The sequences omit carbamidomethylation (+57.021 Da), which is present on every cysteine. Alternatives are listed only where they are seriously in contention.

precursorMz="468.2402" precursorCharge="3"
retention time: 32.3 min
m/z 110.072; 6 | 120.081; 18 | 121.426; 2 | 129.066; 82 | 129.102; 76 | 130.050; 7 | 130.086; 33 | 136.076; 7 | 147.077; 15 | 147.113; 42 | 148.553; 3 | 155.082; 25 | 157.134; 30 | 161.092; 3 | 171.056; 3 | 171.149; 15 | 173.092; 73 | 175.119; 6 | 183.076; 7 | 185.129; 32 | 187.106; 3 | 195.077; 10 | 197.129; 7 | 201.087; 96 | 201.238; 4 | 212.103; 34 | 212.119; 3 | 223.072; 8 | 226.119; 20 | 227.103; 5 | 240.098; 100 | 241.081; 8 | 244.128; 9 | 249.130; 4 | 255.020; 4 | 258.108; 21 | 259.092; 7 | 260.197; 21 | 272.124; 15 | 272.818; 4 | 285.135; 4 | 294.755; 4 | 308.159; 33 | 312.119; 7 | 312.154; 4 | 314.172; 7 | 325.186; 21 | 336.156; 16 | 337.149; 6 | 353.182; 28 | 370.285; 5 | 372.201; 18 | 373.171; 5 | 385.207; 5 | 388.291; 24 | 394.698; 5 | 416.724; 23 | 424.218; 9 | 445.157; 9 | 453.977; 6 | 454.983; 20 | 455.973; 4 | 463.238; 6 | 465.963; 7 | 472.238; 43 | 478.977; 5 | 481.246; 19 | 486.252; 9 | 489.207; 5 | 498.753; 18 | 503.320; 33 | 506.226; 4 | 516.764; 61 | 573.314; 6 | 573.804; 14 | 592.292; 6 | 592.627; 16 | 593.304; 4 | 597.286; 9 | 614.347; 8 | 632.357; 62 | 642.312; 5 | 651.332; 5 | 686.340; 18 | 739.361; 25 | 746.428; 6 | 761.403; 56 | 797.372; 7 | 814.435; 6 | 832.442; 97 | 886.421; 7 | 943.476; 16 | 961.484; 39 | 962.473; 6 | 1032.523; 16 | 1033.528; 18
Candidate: EQIAEAEEDKIK
Assignment confidence: very high
PTMs: none
Monoisotopic mass: 1401.6987 Da
Bonds covered: 10 of 11
Protein's organism: Homo sapiens
Neutral mass: 1401.699 Da
Order not fixed by the main ion series: E1-Q2
Fragment annotation: 129.102 y1-H2O, 130.086 y1-NH3, 147.113 y1, 157.134 int IA-CO, 173.092 int AE-CO, 183.076 int AE-H2O, 185.129 int IA, 201.087 int AE, 240.098 b2-H2O, 241.081 b2-NH3, 244.128 int DK, 258.108 b2, 259.092 int EE, 260.197 y2, 272.124 int AEA, 314.172 int IAE, 353.182 b3-H2O, 372.201 y6-H2O++, 373.171 int EDK, 385.207 int IAEA, 388.291 y3, 416.724 y7++, 424.218 b4-H2O, 445.157 int AEED, 472.238 y8-H2O++, 481.246 y8++, 486.252 int EDKI, 503.320 y4, 516.764 y9++, 614.347 y5-H2O, 632.357 y5, 642.312 b6, 761.403 y6, 814.435 y7-H2O, 832.442 y7, 943.476 y8-H2O, 961.484 y8, 1032.523 y9, 1033.528 y9 13C

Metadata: Species of origin: Homo sapiens. Frag. method: HCD.